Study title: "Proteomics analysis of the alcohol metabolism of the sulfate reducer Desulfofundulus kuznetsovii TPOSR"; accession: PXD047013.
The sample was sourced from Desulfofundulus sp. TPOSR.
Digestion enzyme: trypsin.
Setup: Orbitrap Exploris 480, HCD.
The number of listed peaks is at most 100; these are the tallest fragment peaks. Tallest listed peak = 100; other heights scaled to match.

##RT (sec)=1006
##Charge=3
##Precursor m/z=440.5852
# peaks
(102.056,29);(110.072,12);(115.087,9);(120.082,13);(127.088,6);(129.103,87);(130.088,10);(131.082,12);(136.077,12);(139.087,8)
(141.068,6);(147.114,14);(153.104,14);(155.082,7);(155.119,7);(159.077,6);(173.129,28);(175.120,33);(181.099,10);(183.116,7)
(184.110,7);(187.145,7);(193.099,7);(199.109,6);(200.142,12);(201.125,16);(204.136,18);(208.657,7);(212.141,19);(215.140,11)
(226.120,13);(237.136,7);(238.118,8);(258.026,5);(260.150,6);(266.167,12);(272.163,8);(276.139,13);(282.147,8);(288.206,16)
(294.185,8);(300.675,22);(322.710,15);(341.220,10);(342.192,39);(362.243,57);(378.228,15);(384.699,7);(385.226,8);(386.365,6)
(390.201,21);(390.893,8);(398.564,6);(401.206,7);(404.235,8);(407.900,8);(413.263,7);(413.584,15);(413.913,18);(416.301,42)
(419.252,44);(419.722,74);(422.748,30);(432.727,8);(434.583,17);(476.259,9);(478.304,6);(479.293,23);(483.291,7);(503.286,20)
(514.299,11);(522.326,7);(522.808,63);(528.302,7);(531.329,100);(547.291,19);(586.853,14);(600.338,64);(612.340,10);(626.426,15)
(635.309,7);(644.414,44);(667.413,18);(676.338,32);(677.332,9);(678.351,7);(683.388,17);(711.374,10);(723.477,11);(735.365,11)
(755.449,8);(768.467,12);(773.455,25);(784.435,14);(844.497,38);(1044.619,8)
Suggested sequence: M[Oxidation]KSLAELDKLR [0.99]
Theoretical neutral mass: 1318.7279 Da
Share of listed intensity explained: 43%
Bond coverage: 10 of 10
Protein: NAD(P)-dependent iron-only hydrogenase iron-sulfur protein (SAMN02745219_01252, A0A1M6EMS8)
Residues: 1-11
Fragment assignments: {"531.329": "y4", "522.808": "y9²⁺", "644.414": "y5", "419.252": "precursor-CH4SO³⁺", "416.301": "y3", "844.497": "y7", "175.120": "y1", "676.338": "b6", "422.748": "y7²⁺", "102.056": "imm E", "773.455": "y6", "479.293": "y8²⁺", "547.291": "b5", "212.141": "b2-CH4SO", "434.583": "precursor-H2O³⁺", "288.206": "y2", "322.710": "y5²⁺", "378.228": "y6-H2O²⁺", "586.853": "y10²⁺", "276.139": "b2", "200.142": "y3-NH3²⁺", "266.167": "y4²⁺", "514.299": "y4-NH3", "612.340": "b6-CH4SO", "476.259": "b4", "272.163": "int(SLA)", "1044.619": "y9", "755.449": "y6-H2O", "401.206": "int(SLAE)", "208.657": "y3²⁺"}